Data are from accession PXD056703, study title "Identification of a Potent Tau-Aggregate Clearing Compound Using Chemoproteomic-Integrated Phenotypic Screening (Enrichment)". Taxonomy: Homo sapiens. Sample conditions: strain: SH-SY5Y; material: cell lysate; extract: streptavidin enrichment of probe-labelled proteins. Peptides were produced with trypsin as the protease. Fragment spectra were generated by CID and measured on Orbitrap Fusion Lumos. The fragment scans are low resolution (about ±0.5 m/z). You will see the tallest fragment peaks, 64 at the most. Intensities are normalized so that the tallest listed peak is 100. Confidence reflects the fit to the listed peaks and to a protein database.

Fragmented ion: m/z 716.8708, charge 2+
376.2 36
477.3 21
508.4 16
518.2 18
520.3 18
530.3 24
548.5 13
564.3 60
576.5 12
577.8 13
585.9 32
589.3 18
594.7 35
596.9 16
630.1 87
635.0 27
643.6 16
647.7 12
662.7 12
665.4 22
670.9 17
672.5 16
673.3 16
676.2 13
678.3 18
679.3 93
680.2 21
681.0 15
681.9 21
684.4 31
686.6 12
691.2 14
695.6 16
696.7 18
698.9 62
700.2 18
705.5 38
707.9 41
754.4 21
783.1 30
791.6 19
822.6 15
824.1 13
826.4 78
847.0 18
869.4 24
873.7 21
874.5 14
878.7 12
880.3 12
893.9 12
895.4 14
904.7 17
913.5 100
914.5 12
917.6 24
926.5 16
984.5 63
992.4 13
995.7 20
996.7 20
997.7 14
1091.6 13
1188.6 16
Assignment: LMGFASFDSTK(tmt)
Posterior probability: 99%
Formula: C62[13C]4H102N13[15N]O19S | Calculated mass: 1431.7271 Da | Precursor error: -0.0 ppm | Backbone bonds with an ion: 8 of 10 | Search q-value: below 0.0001 | Order not fixed by the main ion series: L1-M2, G3-F4
Peak labels: 376.2 -> y1+, 477.3 -> y2+, 564.3 -> y3+, 679.3 -> y4+, 826.4 -> y5+, 913.5 -> y6+, 984.5 -> y7+, 1188.6 -> y9+, 594.7 -> y9++, 520.3 -> b5+, 754.4 -> b7+, 869.4 -> b8+, 895.4 -> y6-H2O+, 589.3 -> b6-H2O+, 707.9 -> precursor-H2O++, 680.2 -> y4+ M+1, 914.5 -> y6+ M+1